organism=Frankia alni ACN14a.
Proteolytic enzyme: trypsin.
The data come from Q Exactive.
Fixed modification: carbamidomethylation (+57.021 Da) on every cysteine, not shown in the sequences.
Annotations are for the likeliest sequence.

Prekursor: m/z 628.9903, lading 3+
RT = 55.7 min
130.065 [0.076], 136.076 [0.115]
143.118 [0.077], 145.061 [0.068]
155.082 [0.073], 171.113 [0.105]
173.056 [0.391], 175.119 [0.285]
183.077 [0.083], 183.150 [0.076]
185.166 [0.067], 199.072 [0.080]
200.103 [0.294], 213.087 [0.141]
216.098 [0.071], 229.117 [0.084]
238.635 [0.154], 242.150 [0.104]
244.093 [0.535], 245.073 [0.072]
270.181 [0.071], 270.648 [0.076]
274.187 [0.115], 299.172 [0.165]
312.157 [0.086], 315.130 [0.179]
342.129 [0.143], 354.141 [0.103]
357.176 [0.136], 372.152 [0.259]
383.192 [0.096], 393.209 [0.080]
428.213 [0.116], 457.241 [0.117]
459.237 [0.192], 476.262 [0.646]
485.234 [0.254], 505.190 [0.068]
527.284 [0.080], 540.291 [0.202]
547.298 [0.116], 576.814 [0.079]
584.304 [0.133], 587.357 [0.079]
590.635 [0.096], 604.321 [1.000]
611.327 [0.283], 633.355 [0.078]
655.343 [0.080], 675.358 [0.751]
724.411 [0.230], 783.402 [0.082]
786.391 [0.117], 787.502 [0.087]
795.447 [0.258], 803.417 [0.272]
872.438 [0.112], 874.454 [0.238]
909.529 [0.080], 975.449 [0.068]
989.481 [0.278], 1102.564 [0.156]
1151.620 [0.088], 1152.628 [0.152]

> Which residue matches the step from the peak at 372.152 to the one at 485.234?
The separation is 113.082, consistent with leucine or isoleucine (L/I) at residue mass 113.084.

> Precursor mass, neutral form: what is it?
The neutral mass is 1883.949 Da, from (m/z − 1.00728) × 3.

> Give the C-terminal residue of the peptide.
R = arginine.

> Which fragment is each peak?
y1 +R at 175.119, y4 +PGF at 476.262, y4^2 at 238.635, y5 +A at 547.298, y6 +G at 604.321, y7 +A at 675.358, y8 +Q at 803.417, y9 +A at 874.454, y10 +D at 989.481, y11 +L at 1102.564, b2 +DG at 173.056, b3 +A at 244.093, b4 +A at 315.130, b5 +G at 372.152, b6 +I at 485.234, b7 +V at 584.304, b8 +A at 655.343, b9 +Q at 783.402, y4-NH3 at 459.237, y8-NH3 at 786.391, b5-H2O at 354.141, a2 at 145.061, a3 at 216.098, a6 at 457.241, internal-GI-CO at 143.118, internal-PG at 155.082, internal-GI at 171.113, internal-AQ at 200.103, internal-LD at 229.117, internal-QL at 242.150, internal-GIV at 270.181, internal-VAQ at 299.172, internal-QLD at 357.176, internal-AQLD at 428.213

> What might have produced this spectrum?
DGAAGIVAQLDAQAGAPGFR 99%

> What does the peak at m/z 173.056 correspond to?
At m/z 173.056: b2, corresponding to the first 2 residues (DG), charge 1+.

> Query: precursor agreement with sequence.
The calculated value is m/z 628.9903, and the resulting error is +0.1 ppm.